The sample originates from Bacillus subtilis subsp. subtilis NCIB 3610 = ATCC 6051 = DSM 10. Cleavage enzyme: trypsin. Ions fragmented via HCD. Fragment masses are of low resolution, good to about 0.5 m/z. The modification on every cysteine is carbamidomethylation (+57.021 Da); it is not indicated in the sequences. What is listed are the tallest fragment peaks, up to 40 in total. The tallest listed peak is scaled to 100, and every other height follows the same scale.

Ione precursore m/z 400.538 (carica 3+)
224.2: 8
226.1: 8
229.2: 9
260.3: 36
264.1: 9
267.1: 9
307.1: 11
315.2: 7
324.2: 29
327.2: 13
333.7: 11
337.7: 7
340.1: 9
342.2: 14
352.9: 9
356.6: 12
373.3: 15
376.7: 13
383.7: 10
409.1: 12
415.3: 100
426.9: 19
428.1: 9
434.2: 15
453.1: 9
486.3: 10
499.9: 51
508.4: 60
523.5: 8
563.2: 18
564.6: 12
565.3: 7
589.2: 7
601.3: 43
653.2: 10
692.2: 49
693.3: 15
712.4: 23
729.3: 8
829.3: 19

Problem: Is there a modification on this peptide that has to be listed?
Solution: No reportable modification.

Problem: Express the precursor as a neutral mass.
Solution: First m/z − 1.00728, then × 3: 1198.592 Da.

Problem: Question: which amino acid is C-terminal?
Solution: R (arginine).

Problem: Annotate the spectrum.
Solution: 434.2 y3 +MKR, 563.2 y4 +E, 692.2 y5 +E, 829.3 y6 +H, 415.3 y6²⁺, 508.4 y7²⁺ +W, 564.6 y8²⁺ +L, 383.7 b6²⁺, 337.7 y5-H2O²⁺, 693.3 y5 iso1

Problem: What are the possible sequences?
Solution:
1. ALWHEEMKR: 0.98

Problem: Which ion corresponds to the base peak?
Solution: What appears at m/z 415.3 is y6²⁺, namely the last 6 residues (HEEMKR), charge 2+.